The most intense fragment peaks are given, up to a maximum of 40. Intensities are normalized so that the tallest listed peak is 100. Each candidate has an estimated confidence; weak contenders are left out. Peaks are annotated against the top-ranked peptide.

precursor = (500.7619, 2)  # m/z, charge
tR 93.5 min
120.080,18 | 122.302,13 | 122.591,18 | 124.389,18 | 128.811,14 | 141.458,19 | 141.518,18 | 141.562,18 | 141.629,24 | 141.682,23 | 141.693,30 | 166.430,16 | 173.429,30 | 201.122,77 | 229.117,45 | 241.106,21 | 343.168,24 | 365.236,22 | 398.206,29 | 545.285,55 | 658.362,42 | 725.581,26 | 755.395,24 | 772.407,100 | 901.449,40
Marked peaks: {"398.206": "y3", "545.285": "y4", "658.362": "y5", "772.407": "y6", "901.449": "y7", "229.117": "b2", "201.122": "a2", "120.080": "immonium F"}
Possible sequences:
  VENLFNEK[+8.0142] (high, 99%)
Mods: a heavy SILAC label on K8
Molecular formula: C38[13C]6H69N9[15N]2O15
Error: -2.4 ppm
Cleavages seen: 5 of 7
Taxon: Homo sapiens
Order taken from the database: N6-K8

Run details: The material is from Homo sapiens. The peptides result from digestion with trypsin. Fragmentation: HCD; instrument: Orbitrap Fusion.